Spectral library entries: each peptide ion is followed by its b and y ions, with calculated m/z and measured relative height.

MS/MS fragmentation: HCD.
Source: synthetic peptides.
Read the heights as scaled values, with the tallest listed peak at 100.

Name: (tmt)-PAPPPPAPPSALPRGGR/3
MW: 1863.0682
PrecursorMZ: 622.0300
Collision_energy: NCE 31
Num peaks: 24
175.12 12 y1+
271.66 2 y5++
289.16 2 y3+
328.20 2 y6++
398.26 58 b2+
407.24 1 y8++
455.76 5 y9++
495.31 12 b3+
504.29 100 y10++
542.32 4 y5+
588.34 4 y12++
636.86 19 y13++
685.39 20 y14++
726.44 2 y7+
733.91 71 y15++
769.43 7 y16++
788.46 2 b14++
813.47 3 y8+
816.97 4 b15++
857.51 49 b7+
910.52 17 y9+
1007.57 19 y10+
1078.61 5 y11+
1175.66 8 y12+

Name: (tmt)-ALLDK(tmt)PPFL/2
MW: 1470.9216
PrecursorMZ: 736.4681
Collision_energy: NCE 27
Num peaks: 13
301.21 25 b1+
376.22 4 y3+
414.29 26 b2+
473.28 62 y4+
500.33 40 b5++
527.38 22 b3+
548.86 35 b6++
642.40 100 b4+
670.92 55 b8++
830.53 80 y5+
945.56 21 y6+
999.66 31 b5+
1171.73 13 y8+

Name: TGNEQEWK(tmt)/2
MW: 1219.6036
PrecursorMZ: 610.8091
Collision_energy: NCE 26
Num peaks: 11
159.08 8 b2+
273.12 12 b3+
376.28 79 y1+
402.16 29 b4+
530.22 12 b5+
531.77 7 y6++
562.36 100 y2+
659.26 20 b6+
691.40 68 y3+
819.46 56 y4+
948.50 13 y5+